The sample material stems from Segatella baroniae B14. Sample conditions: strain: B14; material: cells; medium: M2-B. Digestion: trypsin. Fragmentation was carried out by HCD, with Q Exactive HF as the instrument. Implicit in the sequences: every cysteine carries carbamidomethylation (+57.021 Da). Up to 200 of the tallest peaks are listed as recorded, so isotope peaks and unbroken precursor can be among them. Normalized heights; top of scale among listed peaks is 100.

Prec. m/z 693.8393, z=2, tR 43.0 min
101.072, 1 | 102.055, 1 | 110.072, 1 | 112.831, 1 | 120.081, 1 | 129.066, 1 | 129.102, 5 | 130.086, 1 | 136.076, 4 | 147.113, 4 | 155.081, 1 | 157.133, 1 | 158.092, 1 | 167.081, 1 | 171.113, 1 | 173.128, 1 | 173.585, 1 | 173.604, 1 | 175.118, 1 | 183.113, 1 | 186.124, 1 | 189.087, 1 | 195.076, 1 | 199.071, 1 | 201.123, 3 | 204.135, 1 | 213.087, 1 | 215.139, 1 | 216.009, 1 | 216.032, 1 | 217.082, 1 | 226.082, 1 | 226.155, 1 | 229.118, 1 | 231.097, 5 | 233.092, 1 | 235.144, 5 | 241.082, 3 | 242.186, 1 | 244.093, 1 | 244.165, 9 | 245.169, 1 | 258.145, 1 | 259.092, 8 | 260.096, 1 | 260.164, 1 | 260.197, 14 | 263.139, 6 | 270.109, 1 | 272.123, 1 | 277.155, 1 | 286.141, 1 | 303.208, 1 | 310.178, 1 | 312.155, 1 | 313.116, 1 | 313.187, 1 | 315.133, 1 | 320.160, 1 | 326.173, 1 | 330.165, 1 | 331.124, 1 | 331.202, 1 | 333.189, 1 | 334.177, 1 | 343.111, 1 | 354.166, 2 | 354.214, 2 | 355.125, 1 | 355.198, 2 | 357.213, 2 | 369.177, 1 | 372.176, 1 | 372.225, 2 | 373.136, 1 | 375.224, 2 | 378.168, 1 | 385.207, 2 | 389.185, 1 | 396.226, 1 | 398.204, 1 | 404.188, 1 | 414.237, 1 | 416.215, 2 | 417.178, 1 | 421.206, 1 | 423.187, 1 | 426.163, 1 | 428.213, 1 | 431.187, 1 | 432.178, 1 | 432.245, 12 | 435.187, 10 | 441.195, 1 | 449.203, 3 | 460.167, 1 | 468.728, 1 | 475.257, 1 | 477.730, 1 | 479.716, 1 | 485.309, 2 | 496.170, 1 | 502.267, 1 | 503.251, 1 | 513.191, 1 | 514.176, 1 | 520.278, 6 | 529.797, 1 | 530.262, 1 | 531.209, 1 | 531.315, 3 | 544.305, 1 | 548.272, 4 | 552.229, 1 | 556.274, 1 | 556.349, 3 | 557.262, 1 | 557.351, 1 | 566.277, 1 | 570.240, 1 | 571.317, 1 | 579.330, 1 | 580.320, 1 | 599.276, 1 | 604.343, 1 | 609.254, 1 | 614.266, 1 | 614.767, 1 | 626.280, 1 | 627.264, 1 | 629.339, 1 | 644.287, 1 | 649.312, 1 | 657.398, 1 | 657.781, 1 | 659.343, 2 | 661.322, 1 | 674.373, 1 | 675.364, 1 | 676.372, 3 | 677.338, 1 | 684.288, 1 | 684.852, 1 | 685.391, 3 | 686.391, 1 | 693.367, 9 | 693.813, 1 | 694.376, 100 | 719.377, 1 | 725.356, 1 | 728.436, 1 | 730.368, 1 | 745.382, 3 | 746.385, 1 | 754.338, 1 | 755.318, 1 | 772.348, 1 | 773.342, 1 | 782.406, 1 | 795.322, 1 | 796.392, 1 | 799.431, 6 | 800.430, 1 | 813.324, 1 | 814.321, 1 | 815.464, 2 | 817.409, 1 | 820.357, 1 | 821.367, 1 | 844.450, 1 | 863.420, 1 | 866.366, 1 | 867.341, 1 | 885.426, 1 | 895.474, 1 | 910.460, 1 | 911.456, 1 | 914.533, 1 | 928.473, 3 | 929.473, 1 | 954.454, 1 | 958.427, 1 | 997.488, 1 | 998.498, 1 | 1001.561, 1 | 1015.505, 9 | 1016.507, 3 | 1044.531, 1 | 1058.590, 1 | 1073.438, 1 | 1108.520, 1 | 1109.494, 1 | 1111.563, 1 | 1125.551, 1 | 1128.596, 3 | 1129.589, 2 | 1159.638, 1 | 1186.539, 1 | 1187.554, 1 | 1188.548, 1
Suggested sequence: EELSENEALQPK
Est. probability: 99%
Molecular formula: C58H95N15O24 | Monoisotopic mass: 1385.6674 Da | Backbone bonds with an ion: 10 of 11 | Protein match: Peptide chain release factor 1 (prfA, D8DWU9) | Precursor neutral mass: 1385.664 Da | Order not shown by the fragments: none
Peak labels: 101.072 -> Imm-Q; 102.055 -> a1; 129.102 -> y1-18; 130.086 -> y1-17; 147.113 -> y1; 226.155 -> y2-18; 231.097 -> a2; 241.082 -> b2-18; 244.165 -> y2; 245.169 -> y2 13C; 259.092 -> b2; 260.096 -> b2 13C; 312.155 -> int. ELS-18; 313.116 -> int. SEN-18; 313.187 -> int. ALQ; 330.165 -> int. ELS; 331.124 -> int. SEN; 354.166 -> b3-18; 354.214 -> y3-18; 355.125 -> int. ENE-18; 355.198 -> y3-17; 372.176 -> b3; 372.225 -> y3; 373.136 -> int. ENE; 428.213 -> int. NEAL; 441.195 -> b4-18; 460.167 -> int. SENE; 485.309 -> y4; 556.349 -> y5; 557.351 -> y5 13C; 570.240 -> b5-18; 684.288 -> b6-18; 685.391 -> y6; 686.391 -> y6 13C; 782.406 -> y7-17; 799.431 -> y7; 800.430 -> y7 13C; 813.324 -> b7-18; 814.321 -> b7-18 13C; 910.460 -> y8-18; 911.456 -> y8-17; 928.473 -> y8; 929.473 -> y8 13C; 997.488 -> y9-18; 1015.505 -> y9; 1016.507 -> y9 13C; 1111.563 -> y10-17; 1128.596 -> y10